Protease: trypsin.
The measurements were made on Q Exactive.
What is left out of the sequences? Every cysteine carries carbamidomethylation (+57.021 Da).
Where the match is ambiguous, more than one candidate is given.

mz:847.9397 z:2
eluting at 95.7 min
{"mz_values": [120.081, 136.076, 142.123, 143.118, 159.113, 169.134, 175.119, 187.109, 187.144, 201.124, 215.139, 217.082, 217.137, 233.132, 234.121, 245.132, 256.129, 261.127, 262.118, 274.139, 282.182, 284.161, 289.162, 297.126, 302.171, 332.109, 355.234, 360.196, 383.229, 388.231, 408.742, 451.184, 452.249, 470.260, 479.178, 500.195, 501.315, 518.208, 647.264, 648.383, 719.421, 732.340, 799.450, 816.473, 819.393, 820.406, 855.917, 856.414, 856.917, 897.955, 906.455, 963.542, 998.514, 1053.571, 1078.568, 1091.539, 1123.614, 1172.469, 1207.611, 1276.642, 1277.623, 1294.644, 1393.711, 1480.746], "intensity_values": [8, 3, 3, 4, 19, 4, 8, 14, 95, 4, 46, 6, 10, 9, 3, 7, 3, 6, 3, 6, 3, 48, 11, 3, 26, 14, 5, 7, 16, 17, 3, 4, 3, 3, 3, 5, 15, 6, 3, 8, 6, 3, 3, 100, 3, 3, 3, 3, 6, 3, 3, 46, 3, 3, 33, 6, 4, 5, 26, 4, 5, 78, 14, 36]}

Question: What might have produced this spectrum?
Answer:
- TISVSEDFPAFIVNR 99%

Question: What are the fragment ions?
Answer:
y7+: 816.473
a2+: 187.144
y11+: 1294.644
b3-H2O+: 284.161
y8+: 963.542
b2+: 215.139
y13+: 1480.746
y9+: 1078.568
y10+: 1207.611
b3+: 302.171
int SV-CO: 159.113
y3+: 388.231
b4-H2O+: 383.229
y4+: 501.315
int SED: 332.109
int SV: 187.109
y12+: 1393.711
y2+: 289.162
imm(F): 120.081
y5+: 648.383
y1+: 175.119
y6+: 719.421
int SVS: 274.139
int SE: 217.082
y11-NH3+: 1277.623
y11-H2O+: 1276.642
int IS: 201.124
y7-NH3+: 799.450
int SVS-H2O: 256.129
y7++: 408.742
b7+: 732.340
int SEDF: 479.178
b5-H2O+: 470.260

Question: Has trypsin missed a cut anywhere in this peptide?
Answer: Zero missed sites.

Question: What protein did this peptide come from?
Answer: 3-hydroxybutyryl-CoA dehydrogenase (F7D13_09240, A0ABX6EIE6, Methylocystis rosea), residues 179 to 193 (shared; other genes: 1).

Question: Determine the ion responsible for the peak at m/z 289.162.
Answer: The ion y2+ gives the peak at m/z 289.162; it corresponds to the last 2 residues (NR), charge 1+.

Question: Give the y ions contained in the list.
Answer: y1, y2, y3, y4, y5, y6, y7, y8, y9, y10, y11, y12 and y13.